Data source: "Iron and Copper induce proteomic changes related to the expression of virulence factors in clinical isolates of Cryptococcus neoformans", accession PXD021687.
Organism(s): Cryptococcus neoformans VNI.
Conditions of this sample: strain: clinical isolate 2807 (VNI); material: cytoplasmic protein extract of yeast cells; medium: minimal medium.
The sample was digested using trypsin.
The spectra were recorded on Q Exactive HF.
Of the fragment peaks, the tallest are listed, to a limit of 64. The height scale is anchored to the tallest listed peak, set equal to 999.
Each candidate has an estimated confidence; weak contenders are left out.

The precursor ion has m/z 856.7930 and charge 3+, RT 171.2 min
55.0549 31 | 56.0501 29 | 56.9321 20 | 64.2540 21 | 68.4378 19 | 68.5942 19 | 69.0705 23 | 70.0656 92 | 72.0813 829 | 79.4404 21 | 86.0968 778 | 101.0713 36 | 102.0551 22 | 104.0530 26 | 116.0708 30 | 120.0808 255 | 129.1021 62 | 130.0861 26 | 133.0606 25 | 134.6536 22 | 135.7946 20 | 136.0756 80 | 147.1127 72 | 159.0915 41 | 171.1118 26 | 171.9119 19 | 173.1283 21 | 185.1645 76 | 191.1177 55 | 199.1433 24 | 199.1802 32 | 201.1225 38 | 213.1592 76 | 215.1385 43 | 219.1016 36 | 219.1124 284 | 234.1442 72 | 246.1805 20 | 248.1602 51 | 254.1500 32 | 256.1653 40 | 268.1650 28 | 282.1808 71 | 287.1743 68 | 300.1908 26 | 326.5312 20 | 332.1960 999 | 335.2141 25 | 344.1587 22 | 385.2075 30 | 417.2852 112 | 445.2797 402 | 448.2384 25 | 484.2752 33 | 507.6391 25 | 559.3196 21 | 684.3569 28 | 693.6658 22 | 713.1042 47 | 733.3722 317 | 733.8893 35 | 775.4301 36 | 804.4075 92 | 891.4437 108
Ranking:
1. AFLLPYSDAALFGVVLSAPTSAETK, probability 90%
Monoisotopic mass: 2567.3523 Da
Intensity explained: 83%
Taxon: Cryptococcus neoformans
Order not shown by the fragments: A1-F2, P5-L16, P19-S21, A22-E23
Peak assignments:
70.0656,imm(P)
72.0813,imm(V)
86.0968,imm(L/I)
102.0551,imm(E)
116.0708,y2-NH3++
120.0808,imm(F)
129.1021,y1-H2O
130.0861,y1-NH3
136.0756,imm(Y)
147.1127,y1
173.1283,int LS-CO
185.1645,int VL-CO
191.1177,a2
199.1433,int VV
201.1225,int LS
213.1592,int VL
219.1124,b2
248.1602,y2
256.1653,int AAL
282.1808,int VLS-H2O
300.1908,int VLS
332.1960,b3
417.2852,a4
445.2797,b4
448.2384,y4
733.3722,y7
804.4075,y8
891.4437,y9